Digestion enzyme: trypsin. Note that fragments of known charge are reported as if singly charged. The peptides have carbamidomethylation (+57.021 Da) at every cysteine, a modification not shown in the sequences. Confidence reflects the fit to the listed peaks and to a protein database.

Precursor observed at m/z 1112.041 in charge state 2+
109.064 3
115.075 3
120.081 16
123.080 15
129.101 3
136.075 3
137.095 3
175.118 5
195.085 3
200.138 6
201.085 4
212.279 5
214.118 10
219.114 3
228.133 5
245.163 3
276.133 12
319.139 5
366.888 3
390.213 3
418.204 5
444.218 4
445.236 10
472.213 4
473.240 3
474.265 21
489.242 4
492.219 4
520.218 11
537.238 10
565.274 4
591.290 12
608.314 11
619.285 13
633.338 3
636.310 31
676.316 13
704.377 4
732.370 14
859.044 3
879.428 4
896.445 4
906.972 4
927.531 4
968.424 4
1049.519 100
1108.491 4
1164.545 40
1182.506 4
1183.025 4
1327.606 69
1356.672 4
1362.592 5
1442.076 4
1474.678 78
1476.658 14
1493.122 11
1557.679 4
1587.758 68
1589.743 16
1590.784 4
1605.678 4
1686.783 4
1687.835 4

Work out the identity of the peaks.
175.118,y1
474.265,y4
676.316,y6
1049.519,y9
1164.545,y10
1327.606,y11
1474.678,y12
1587.758,y13
219.114,b2
276.133,b3
537.238,b5
636.310,b6
520.218,b5-NH3
619.285,b6-NH3
732.370,b7-NH3
879.428,b8-NH3
608.314,a6
214.118,int(NV)
319.139,int(GFN)
418.204,int(GFNV)
120.081,imm F
136.075,imm Y

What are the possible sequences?
AFGFNVLFYDPYLSDGIER (confidence 0.99)